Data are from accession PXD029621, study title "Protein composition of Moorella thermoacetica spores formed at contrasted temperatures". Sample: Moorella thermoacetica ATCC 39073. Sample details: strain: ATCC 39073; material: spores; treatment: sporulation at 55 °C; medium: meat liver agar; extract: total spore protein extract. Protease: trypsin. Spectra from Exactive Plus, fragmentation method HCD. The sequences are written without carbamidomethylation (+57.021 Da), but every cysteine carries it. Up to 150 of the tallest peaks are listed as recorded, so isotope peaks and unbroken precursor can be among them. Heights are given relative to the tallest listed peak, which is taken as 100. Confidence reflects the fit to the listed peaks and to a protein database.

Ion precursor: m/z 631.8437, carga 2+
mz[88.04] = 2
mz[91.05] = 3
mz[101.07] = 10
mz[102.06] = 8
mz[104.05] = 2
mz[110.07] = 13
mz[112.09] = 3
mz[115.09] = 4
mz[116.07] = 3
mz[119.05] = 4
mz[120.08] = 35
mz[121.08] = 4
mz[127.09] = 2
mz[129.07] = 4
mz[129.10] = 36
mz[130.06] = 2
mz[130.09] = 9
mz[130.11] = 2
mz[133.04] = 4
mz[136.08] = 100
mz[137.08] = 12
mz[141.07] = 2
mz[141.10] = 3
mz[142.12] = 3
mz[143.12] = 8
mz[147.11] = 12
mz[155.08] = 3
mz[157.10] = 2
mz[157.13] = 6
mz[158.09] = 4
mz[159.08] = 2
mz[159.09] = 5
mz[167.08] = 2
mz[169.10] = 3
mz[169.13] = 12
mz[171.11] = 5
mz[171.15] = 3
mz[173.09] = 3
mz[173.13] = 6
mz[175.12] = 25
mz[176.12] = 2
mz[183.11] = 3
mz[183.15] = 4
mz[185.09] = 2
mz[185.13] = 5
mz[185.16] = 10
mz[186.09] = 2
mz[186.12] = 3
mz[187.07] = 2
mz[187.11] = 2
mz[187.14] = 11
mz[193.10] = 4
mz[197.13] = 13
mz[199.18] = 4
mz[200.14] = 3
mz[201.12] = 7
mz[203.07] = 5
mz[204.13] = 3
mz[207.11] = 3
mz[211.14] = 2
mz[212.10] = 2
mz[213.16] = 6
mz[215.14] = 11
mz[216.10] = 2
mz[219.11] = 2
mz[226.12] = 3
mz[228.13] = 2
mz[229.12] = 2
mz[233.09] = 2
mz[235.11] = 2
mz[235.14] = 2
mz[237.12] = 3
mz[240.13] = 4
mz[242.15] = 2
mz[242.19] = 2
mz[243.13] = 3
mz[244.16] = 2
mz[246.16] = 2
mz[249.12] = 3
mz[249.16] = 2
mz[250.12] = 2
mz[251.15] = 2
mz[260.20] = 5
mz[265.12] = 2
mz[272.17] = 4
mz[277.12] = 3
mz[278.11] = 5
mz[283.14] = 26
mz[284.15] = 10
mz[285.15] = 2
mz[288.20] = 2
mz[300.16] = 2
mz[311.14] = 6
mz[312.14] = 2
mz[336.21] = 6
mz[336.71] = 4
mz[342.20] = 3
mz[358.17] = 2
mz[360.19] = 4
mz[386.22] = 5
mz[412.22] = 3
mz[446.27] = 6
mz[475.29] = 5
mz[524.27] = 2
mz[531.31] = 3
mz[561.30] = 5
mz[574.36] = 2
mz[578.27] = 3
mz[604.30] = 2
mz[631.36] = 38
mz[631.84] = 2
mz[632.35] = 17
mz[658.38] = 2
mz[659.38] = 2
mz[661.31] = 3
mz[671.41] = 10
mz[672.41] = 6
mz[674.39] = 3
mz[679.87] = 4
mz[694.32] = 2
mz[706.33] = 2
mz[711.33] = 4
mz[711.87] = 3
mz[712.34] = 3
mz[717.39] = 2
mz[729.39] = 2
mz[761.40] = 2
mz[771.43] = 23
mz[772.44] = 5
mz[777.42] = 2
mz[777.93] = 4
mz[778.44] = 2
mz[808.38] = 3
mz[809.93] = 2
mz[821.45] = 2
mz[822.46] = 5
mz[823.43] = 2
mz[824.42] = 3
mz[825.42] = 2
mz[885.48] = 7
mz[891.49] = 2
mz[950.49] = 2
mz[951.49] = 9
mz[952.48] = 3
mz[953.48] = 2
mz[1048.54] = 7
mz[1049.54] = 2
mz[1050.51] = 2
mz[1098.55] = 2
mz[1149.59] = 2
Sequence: ITYNPLDTVAR
Confidence in the match: confident
Alternative assignments: none
Explained intensity: 30%
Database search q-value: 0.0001
Observed mass: 1261.673 Da
Residues the ladder does not order: T8-V9
Explained peaks: 88.04: imm(D) | 112.09: imm(R-NH3) | 136.08: imm(Y) | 137.08: imm(Y) iso1 | 158.09: y1-NH3 | 175.12: y1 | 176.12: y1 iso1 | 187.14: a2 | 197.13: b2-H2O | 215.14: b2 | 246.16: y2 | 360.19: b3-H2O | 386.22: y7 2+ | 446.27: y4 | 561.30: y5 | 631.84: parent 2+ | 674.39: y6 | 771.43: y7 | 772.44: y7 iso1 | 885.48: y8 | 1048.54: y9 | 1049.54: y9 iso1 | 1149.59: y10